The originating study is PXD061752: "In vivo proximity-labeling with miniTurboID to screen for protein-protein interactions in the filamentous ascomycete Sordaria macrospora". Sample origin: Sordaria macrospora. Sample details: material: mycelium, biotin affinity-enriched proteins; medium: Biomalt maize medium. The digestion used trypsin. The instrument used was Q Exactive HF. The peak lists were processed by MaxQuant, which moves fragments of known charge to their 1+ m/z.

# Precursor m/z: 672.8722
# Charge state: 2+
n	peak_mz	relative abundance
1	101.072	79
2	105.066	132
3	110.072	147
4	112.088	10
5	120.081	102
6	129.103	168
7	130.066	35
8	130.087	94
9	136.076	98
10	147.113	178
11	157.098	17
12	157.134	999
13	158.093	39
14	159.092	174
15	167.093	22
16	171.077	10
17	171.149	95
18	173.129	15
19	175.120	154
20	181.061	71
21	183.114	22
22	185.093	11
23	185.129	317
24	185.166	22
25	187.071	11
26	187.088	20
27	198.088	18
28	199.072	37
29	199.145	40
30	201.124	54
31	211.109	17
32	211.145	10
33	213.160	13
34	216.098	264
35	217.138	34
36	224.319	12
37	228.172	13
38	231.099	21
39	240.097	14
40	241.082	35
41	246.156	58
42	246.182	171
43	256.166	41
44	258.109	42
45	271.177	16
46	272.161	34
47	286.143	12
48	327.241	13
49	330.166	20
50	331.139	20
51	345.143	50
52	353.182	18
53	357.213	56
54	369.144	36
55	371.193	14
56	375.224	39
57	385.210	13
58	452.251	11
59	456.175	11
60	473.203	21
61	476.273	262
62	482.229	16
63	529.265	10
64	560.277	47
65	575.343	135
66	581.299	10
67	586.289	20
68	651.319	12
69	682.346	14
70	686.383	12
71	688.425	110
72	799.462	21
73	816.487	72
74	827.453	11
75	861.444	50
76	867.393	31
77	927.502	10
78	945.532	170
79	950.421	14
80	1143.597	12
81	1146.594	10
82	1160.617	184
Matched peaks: imm Q (101.072), y(1)-H2O (129.103), y(1)-NH3 (130.087), y(1) (147.113), a(2) (157.134), int(IS-CO) (173.129), int(IS-H2O) (183.114), b(2) (185.129), int(LV-CO) (185.166), int(SQ-H2O) (198.088), int(IS) (201.124), int(LV) (213.160), int(SQ) (216.098), y(2)-H2O (228.172), int(TE) (231.099), int(QE-H2O) (240.097), y(2) (246.182), int(QE) (258.109), b(3) (272.161), int(VTE) (330.166), int(SQE) (345.143), int(EQL-H2O) (353.182), y(3)-H2O (357.213), int(EQL) (371.193), y(3) (375.224), int(SQEQ) (473.203), y(4) (476.273), b(5) (529.265), y(5) (575.343), y(6) (688.425), y(7)-NH3 (799.462), y(7) (816.487), y(8) (945.532), y(10)-NH3 (1143.597), y(10) (1160.617)
Leading candidate: AISQEQLVTEVK
Match probability: 99%
PTMs: none; Explained intensity: 67%; From protein: DNA/RNA-binding domain-containing protein (SMACR_01298, A0A8S9A095); Location: 258-269; Residues whose order the peaks leave open: A1-I2